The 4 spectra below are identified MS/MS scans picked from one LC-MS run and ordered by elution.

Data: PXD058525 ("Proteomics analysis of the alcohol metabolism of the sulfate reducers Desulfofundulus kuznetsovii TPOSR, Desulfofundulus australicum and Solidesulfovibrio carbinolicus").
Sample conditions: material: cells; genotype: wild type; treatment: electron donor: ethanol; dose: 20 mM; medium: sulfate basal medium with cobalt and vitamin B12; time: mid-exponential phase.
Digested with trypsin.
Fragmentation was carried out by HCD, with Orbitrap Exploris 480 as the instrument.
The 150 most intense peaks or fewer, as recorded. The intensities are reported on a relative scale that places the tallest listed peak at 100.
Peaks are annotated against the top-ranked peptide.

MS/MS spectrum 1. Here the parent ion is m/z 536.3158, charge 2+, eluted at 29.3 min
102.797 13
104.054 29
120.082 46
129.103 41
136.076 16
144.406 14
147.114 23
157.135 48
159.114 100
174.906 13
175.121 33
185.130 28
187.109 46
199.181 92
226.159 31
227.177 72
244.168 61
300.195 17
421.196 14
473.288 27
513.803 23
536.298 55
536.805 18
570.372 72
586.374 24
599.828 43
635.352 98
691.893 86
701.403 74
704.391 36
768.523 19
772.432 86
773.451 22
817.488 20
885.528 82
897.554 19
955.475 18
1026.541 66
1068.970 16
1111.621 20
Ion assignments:
* 175.121 = y1+
* 473.288 = y4+
* 586.374 = y5+
* 701.403 = y6+
* 772.432 = y7+
* 885.528 = y8+
* 187.109 = b2+
* 300.195 = b3+
* 159.114 = a2+
Likeliest peptide: SVLADLVAQR
Reliability: very strong, 99%

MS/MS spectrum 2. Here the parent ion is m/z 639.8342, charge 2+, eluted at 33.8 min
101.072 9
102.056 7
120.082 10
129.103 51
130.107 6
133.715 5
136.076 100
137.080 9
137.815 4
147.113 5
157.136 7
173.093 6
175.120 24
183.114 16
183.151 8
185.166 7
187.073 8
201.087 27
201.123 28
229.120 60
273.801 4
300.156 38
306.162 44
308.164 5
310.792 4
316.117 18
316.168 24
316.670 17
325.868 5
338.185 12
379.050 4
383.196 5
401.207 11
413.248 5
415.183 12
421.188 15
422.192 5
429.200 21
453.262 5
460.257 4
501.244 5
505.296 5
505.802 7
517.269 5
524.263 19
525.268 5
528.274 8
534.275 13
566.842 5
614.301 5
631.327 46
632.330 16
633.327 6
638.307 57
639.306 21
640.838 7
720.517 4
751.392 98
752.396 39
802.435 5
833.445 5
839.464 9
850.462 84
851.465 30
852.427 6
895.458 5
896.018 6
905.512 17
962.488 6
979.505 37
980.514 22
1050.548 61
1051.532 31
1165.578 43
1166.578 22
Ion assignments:
* 175.120 = y1+
* 338.185 = y2+
* 524.263 = y3+
* 751.392 = y5+
* 850.462 = y6+
* 979.505 = y7+
* 1050.548 = y8+
* 1165.578 = y9+
* 229.120 = b2+
* 300.156 = b3+
* 429.200 = b4+
* 528.274 = b5+
* 833.445 = y6-NH3+
* 962.488 = y7-NH3+
* 517.269 = y8-NH3++
* 201.123 = a2+
* 401.207 = a4+
* 173.093 = AE-CO internal
* 187.073 = DA internal
* 201.087 = AE internal
* 316.117 = DAE internal
* 415.183 = DAEV internal
* 102.056 = imm(E)
* 136.076 = imm(Y)
* 137.080 = imm(Y) isotope
* 525.268 = y3+ isotope
* 752.396 = y5+ isotope
* 851.465 = y6+ isotope
* 980.514 = y7+ isotope
* 1166.578 = y9+ isotope
Likeliest peptide: LDAEVLNWYR
Reliability: very strong, 99%

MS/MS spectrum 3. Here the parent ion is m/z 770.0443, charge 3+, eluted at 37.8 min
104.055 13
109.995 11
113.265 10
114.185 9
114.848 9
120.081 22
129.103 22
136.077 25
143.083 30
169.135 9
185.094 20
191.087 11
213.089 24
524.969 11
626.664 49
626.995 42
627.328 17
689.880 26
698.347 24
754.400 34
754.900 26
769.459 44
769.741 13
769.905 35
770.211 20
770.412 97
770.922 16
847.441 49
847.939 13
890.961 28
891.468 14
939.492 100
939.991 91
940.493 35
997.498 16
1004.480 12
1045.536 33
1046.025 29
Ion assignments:
* 689.880 = y11++
* 754.400 = y12++
* 847.441 = y13++
* 890.961 = y14++
* 939.492 = y15++
* 1045.536 = y17++
* 191.087 = a2+
* 185.094 = PS internal
* 213.089 = PD internal
* 104.055 = imm(M)
* 120.081 = imm(F)
* 136.077 = imm(Y)
* 754.900 = y12++ isotope
* 847.939 = y13++ isotope
* 891.468 = y14++ isotope
* 939.991 = y15++ isotope
* 940.493 = y15++ 2nd isotope
Likeliest peptide: SMPDPSWEVAPFYLEEVRR
Reliability: strong, 90%

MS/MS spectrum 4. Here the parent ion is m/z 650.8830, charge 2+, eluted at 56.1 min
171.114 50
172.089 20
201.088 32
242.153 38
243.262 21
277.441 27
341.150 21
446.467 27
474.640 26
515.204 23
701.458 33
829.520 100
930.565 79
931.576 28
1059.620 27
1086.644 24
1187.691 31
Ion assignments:
* 701.458 = y7+
* 829.520 = y9+
* 930.565 = y10+
* 1059.620 = y11+
* 1187.691 = y13+
* 171.114 = b2+
* 242.153 = b3+
* 201.088 = AE internal
* 931.576 = y10+ isotope
Likeliest peptide: IGAETGASILLGAK
Reliability: strong, 90%